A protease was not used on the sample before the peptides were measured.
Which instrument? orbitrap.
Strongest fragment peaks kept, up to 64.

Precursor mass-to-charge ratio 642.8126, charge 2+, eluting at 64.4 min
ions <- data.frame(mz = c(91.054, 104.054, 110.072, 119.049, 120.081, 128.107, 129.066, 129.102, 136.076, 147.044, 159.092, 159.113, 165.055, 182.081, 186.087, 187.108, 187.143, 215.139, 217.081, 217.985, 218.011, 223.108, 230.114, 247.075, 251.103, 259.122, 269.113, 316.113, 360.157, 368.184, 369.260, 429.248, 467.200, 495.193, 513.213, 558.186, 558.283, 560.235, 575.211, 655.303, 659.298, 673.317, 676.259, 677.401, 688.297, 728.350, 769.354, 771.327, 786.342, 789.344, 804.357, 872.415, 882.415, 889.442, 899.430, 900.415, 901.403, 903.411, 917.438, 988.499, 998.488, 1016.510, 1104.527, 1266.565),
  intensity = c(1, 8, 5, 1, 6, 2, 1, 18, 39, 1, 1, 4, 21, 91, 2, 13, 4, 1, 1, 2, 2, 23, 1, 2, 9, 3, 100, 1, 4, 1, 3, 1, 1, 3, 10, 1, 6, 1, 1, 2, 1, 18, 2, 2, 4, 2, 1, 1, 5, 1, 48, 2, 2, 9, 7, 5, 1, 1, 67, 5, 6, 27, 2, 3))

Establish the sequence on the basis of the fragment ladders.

The precursor sits at m/z 642.8126 with charge 2+, so the neutral mass is 1283.611 Da.

y fragments, read from the C-terminus, starting with one water and one proton (19.018):
y1 182.081: +163.063 = Y
y2 269.113: +87.032 = S
y3 368.184: +99.071 = V
MH+ - last y ion: 916.43 = a gap, left open

From a start of one proton (1.007), the b ions read from the N-terminal end:
b(n) 429.248: +428.241 = a gap, left open
b(n) 558.283: +129.035 = E
b(n) 673.317: +115.034 = D
b(n) 804.357: +131.040 = M
b(n) 917.438: +113.081 = L/I
b(n) 1016.510: +99.072 = V
From the last b ion to the whole peptide (MH+, less water): 250.10 = a gap (could be C + F, or S + Y, in either order)

These steps get as far as [428.241 Da]EDMLVSY, leaving the gaps open. L is written for L/I.

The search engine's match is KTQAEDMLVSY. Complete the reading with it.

KTQA accounts for the 428.241 gap (calc. 428.238).
Calculated mass 1283.607 Da; observed 1283.611 Da.

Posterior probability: 99%
Peak annotations: 182.081 = y1; 269.113 = y2; 368.184 = y3; 429.248 = b4; 558.283 = b5; 673.317 = b6; 804.357 = b7; 917.438 = b8; 1016.510 = b9; 251.103 = y2-H2O; 655.303 = b6-H2O; 786.342 = b7-H2O; 899.430 = b8-H2O; 900.415 = b8-NH3; 889.442 = a8; 159.113 = internal VS-CO; 187.108 = internal VS; 230.114 = internal TQ; 247.075 = internal DM; 316.113 = internal AED; 360.157 = internal DML; 104.054 = imm M; 136.076 = imm Y